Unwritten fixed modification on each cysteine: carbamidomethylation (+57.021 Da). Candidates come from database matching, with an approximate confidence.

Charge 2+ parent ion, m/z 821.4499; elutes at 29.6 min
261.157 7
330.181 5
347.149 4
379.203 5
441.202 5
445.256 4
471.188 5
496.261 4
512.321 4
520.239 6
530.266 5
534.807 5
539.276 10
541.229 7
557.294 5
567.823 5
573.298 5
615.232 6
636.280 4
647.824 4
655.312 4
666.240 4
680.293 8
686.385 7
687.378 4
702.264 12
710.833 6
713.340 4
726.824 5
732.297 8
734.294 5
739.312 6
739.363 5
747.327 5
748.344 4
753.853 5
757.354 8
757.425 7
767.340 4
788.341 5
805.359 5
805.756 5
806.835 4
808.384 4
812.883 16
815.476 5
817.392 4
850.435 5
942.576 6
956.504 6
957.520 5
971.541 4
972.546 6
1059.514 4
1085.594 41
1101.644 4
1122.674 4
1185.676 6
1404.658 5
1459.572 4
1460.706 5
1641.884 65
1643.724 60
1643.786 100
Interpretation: ESGAIVNTIALGPSANK, probability 0.90
Modified residues: none
Calculated mass: 1640.8733 Da
Cleavages seen: 6 of 16
Neutral mass: 1640.885 Da
Matched peaks:
- y2, 261.157
- b6-H2O, 539.276
- b6, 557.294
- y6, 573.298
- y7, 686.385
- y8, 757.425
- b10, 956.504
- y10, 971.541
- y11, 1085.594
- precursor, 1641.884

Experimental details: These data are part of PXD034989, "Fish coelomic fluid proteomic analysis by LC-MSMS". Experimental condition: organism: Oncorhynchus mykiss. Digestion of the proteins employed trypsin. Data acquired on timsTOF Pro.